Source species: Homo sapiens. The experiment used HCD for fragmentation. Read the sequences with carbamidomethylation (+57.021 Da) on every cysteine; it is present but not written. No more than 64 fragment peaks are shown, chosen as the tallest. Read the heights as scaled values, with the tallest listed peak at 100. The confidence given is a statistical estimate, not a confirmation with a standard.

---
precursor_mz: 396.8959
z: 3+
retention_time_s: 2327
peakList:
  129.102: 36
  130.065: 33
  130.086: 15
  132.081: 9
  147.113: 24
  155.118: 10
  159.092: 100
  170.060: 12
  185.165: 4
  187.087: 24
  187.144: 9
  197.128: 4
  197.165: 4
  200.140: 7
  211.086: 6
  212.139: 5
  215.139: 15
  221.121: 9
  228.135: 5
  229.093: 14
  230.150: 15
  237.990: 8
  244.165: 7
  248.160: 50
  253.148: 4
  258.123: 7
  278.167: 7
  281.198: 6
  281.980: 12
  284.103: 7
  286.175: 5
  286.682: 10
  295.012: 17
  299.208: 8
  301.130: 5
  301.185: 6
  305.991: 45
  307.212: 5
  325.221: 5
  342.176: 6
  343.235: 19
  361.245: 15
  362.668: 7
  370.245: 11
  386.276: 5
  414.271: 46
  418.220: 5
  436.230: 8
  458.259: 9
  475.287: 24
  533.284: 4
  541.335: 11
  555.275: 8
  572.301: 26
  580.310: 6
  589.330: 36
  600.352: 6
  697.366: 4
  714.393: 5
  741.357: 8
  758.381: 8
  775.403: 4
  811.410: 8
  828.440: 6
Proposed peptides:
- KTLAWNNITK (0.99)
Modifications: none
Molecular formula: C54H89N15O15
Matched intensity: 63%
From protein: Protein FAN (NSMAF, Q92636)
Organism: Homo sapiens
What each peak is: 147.113 y1, 248.160 y2, 361.245 y3, 475.287 y4, 589.330 y5, 775.403 y6, 230.150 b2, 343.235 b3, 414.271 b4, 600.352 b5, 714.393 b6, 828.440 b7, 129.102 y1-H2O, 130.086 y1-NH3, 458.259 y4-NH3, 572.301 y5-NH3, 758.381 y6-NH3, 212.139 b2-H2O, 325.221 b3-H2O, 697.366 b6-NH3, 811.410 b7-NH3, 386.276 a4, 187.144 int TL-CO, 197.128 int TL-H2O, 200.140 int NI-CO, 215.139 int TL, 228.135 int NI, 229.093 int NN, 258.123 int AW, 286.175 int TLA, 301.130 int WN, 342.176 int NNI, 159.092 W immonium